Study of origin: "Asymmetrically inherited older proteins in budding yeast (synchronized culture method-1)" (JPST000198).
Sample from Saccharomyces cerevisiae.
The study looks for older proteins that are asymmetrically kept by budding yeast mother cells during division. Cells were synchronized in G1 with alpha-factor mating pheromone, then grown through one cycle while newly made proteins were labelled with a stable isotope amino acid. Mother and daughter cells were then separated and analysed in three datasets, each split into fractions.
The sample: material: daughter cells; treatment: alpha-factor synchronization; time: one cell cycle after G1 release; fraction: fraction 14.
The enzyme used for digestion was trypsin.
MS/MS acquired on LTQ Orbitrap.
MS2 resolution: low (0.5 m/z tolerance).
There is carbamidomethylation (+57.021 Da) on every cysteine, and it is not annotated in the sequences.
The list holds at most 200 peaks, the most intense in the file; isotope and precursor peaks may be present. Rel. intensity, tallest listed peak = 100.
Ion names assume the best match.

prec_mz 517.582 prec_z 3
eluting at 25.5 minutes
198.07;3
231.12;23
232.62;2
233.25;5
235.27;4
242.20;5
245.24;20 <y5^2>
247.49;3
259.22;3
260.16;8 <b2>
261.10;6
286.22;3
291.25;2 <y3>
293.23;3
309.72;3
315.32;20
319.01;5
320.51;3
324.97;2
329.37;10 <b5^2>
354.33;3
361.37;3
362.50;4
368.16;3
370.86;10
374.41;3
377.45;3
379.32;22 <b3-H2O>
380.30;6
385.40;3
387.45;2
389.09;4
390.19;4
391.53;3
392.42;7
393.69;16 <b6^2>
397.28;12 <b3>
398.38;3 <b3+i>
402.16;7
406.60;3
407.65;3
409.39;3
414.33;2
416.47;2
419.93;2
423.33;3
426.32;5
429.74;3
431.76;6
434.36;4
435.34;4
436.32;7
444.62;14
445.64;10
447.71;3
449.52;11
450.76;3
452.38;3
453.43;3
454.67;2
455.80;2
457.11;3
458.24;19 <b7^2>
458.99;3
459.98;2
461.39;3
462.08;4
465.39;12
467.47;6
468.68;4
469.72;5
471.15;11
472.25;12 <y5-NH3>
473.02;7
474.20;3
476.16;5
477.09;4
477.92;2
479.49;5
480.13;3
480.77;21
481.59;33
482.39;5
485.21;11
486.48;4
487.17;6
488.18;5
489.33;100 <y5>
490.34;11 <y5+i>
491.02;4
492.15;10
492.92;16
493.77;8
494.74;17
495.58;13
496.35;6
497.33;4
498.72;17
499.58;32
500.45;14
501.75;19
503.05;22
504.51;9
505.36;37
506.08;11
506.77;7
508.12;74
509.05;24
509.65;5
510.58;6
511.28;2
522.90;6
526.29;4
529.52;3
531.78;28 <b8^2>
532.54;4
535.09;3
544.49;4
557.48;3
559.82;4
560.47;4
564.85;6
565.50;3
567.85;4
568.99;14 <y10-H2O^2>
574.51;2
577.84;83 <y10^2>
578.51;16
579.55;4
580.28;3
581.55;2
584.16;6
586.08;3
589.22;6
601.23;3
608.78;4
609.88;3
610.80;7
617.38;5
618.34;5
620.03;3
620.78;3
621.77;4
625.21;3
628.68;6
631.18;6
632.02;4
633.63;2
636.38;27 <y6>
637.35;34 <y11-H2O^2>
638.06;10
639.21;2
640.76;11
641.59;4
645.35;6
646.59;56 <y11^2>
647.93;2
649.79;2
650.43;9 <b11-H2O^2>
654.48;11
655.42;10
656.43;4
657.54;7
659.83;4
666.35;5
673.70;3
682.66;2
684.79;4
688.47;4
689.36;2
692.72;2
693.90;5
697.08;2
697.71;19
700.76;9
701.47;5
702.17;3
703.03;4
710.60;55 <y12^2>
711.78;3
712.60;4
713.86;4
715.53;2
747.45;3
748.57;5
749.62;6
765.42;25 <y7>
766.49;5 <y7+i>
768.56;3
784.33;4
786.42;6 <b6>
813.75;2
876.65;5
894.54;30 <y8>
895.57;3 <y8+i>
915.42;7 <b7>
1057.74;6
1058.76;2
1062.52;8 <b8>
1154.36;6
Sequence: MKHPYEEFPTGSK
Estimated confidence: very high
PTMs: none
Monoisotopic mass: 1549.7235 Da
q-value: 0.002
Measured neutral mass: 1549.724 Da
Order not shown by the fragments: P4-Y5, P9-T10, G11-K13